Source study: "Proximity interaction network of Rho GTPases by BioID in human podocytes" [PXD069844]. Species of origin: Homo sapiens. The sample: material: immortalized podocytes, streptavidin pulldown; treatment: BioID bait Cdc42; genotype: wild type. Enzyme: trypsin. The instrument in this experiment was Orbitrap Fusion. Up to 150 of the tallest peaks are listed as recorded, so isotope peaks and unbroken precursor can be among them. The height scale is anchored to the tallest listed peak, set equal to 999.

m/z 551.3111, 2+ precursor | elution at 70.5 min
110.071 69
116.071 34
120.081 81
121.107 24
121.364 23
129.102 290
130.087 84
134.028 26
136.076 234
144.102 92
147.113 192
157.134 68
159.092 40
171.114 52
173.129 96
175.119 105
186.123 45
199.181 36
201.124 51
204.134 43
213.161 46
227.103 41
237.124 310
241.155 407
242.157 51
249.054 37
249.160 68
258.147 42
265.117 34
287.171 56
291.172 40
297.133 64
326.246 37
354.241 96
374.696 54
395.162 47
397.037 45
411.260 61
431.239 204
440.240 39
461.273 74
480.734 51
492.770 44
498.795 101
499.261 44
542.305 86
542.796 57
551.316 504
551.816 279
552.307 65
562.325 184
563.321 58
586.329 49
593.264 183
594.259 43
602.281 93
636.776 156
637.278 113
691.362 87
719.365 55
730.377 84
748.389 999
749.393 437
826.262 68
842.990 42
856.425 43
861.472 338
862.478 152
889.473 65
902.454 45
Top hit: [Formyl]-VLLGETGKEK
Estimated confidence: 85%
Next best: none of these, probability 15%
Modifications: formylation on the N-terminus; Elemental formula: C48H84N12O17; Calculated monoisotopic mass: 1100.6077 Da; Mass error: -0.1 ppm; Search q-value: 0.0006; Protein match: Small ribosomal subunit protein uS17 (RPS11, P62280); Order taken from the database: V1-L2, G7-E9
Assignments:
- y_7, 748.389
- precursor++, 551.316
- y_7 M+1, 749.393
- b_2, 241.155
- y_8, 861.472
- y_1-H2O, 129.102
- precursor++ M+1, 551.816
- y_8++, 431.239
- y_1, 147.113
- y_5, 562.325
- y_8 M+1, 862.478
- b_3, 354.241
- y_6, 691.362
- precursor-H2O++, 542.305
- y_1-NH3, 130.087
- y_7-H2O, 730.377
- y_4, 461.273
- b_4, 411.260
- precursor-NH3++, 542.796
- int TGK, 287.171
- y_7++, 374.696
- int LG, 171.114
- b_2 M+1, 242.157
- a_2, 213.161
- int GK, 186.123
- y_2-H2O, 258.147
- a_3, 326.246